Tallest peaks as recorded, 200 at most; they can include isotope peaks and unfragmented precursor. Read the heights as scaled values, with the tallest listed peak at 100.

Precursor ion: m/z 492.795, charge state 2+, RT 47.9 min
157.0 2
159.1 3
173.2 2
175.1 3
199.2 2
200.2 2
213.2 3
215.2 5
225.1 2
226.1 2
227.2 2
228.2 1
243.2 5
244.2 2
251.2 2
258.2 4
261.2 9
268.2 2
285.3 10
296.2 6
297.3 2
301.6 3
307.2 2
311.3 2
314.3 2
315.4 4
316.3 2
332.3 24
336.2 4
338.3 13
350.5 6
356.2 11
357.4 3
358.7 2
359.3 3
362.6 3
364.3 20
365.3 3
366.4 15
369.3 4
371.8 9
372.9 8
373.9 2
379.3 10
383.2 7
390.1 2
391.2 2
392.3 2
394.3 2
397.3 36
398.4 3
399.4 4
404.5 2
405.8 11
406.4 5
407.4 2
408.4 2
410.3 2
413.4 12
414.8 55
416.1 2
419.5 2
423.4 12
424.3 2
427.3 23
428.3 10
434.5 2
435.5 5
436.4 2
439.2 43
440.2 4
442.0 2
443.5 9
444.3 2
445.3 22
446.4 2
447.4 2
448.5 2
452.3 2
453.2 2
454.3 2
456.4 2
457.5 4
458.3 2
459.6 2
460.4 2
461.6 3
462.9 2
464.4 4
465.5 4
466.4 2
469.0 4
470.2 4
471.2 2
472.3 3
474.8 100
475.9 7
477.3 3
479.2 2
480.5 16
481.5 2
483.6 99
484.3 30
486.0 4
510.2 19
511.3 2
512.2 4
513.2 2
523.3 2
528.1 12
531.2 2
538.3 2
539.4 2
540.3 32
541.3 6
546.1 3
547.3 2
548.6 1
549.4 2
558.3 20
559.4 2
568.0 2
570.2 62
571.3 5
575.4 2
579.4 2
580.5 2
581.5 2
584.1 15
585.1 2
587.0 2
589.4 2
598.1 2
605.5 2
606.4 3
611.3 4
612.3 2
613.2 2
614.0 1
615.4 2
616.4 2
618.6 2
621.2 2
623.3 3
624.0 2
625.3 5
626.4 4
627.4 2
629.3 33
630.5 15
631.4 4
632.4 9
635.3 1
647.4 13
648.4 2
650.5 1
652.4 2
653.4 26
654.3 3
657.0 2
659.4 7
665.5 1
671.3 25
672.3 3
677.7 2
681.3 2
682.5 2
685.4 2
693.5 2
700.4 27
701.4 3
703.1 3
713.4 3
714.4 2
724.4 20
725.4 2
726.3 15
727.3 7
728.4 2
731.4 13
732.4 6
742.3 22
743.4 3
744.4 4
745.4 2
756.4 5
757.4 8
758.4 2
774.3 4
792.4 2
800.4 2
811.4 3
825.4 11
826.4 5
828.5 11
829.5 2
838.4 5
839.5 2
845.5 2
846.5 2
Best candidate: GVQAALLANK [99%]
Modified residues: none; Chemical formula: C43H77N13O13; Theoretical neutral mass: 983.5764 Da; Backbone bonds with an ion: 8 of 9; Precursor neutral mass: 983.575 Da
Fragment matches: 483.6 [prec-H2O++], 414.8 [y(8)++], 629.3 [y(6)+], 540.3 [b(6)+], 700.4 [y(7)+], 653.4 [b(7)+], 332.3 [y(3)+], 427.3 [b(5)+ or y(4)-H2O+], 445.3 [y(4)+], 724.4 [b(8)+], 558.3 [y(5)+], 630.5 [y(6)+ M+1], 356.2 [b(4)+], 828.5 [y(8)+], 285.3 [b(3)+], 261.2 [y(2)+], 838.4 [b(9)+], 243.2 [y(2)-H2O+], 357.4 [b(4)+ M+1], 654.3 [b(7)+ M+1], 701.4 [y(7)+ M+1], 523.3 [b(6)-NH3+], 157.0 [b(2)+], 839.5 [b(9)+ M+1], 829.5 [y(8)+ M+1], 268.2 [b(3)-NH3+], 559.4 [y(5)+ M+1], 725.4 [b(8)+ M+1], 446.4 [y(4)+ M+1]

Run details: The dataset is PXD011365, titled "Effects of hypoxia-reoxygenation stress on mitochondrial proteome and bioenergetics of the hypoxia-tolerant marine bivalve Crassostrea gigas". Sampled organism(s): Magallana gigas. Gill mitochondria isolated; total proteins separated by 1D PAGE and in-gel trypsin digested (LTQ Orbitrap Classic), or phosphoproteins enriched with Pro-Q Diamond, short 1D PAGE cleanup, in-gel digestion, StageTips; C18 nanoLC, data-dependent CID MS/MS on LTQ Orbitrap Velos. Sample details: material: gill mitochondria; extract: phosphoprotein-enriched mitochondrial proteins. Proteins were proteolysed with trypsin. The data were collected using CID fragmentation. Fragment masses are of low resolution, good to about 0.5 m/z.